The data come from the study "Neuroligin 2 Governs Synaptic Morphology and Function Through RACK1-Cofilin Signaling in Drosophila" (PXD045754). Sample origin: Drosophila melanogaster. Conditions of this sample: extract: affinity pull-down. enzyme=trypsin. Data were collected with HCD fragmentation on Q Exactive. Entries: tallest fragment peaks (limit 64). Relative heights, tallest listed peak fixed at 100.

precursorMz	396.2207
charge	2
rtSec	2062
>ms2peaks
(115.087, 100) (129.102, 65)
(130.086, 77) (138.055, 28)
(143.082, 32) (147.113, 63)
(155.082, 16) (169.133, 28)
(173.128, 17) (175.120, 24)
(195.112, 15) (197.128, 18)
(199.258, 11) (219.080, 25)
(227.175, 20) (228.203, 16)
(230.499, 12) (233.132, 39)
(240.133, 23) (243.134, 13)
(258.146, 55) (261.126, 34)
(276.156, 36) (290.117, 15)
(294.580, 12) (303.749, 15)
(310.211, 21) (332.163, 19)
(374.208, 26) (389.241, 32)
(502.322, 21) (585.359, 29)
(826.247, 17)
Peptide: AAM(ox)LLEK (firm)
Mods: oxidation on M3 | Monoisotopic mass: 790.4259 Da | Precursor error: +1.2 ppm | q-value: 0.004 | Measured neutral mass: 790.427 Da | Order not fixed by the main ion series: none
Fragment assignments:
- a2, 115.087
- y1-H2O, 129.102
- y1-NH3, 130.086
- b2, 143.082
- y1, 147.113
- int. AM(ox), 219.080
- int. LL, 227.175
- int. M(ox)L-CO, 233.132
- int. LE, 243.134
- y2-H2O, 258.146
- int. M(ox)L, 261.126
- y2, 276.156
- b3, 290.117
- int. AM(ox)L, 332.163
- int. M(ox)LL, 374.208
- y3, 389.241
- y4, 502.322
- y5-CH4SO, 585.359